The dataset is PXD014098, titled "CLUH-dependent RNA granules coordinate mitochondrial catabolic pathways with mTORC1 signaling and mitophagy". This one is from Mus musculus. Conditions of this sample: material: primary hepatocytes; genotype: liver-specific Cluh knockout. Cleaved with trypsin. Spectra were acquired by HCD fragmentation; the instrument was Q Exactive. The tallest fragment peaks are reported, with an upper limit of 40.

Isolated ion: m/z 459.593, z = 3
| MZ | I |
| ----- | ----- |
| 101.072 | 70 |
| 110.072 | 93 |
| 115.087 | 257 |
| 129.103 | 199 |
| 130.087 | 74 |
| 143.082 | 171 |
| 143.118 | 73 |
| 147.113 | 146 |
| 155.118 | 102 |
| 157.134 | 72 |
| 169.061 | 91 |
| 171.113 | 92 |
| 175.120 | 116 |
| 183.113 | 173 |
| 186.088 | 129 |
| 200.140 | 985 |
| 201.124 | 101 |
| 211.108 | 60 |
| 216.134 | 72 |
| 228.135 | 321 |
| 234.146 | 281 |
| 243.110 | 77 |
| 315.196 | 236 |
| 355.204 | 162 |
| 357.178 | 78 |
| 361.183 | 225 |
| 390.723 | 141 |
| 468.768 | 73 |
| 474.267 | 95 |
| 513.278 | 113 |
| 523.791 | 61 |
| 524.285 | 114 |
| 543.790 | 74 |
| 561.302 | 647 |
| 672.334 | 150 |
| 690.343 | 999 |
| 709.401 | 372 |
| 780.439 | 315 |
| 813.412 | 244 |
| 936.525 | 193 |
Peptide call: AALGQGVAPVHTQK
Certainty: very high
Other contenders: none found
Chemical formula: C60H101N19O18; Intensity explained: 33%; Bond coverage: 6 of 13; Protein: Treacle protein (Tcof1, O08784); Precursor neutral mass: 1375.757 Da; Residues whose order the peaks leave open: L3-Q5, G6-V7, P9-V10, H11-Q13
What each peak is: 709.401: y6; 780.439: y7; 115.087: a2; 129.103: y1-H2O; 936.525: y9; 143.082: b2; 355.204: y6++; 147.113: y1; 390.723: y7++; 524.285: y10-NH3++; 513.278: y4; 110.072: immonium H; 243.110: internal GQG; 130.087: y1-NH3; 468.768: y9++; 101.072: immonium Q; 523.791: y10-H2O++
Likely also present: NLESLGER (2+), giving 175.120: y1; 228.135: b2; 357.178: b3; 361.183: y3; 474.267: y4; 561.302: y5; 690.343: y6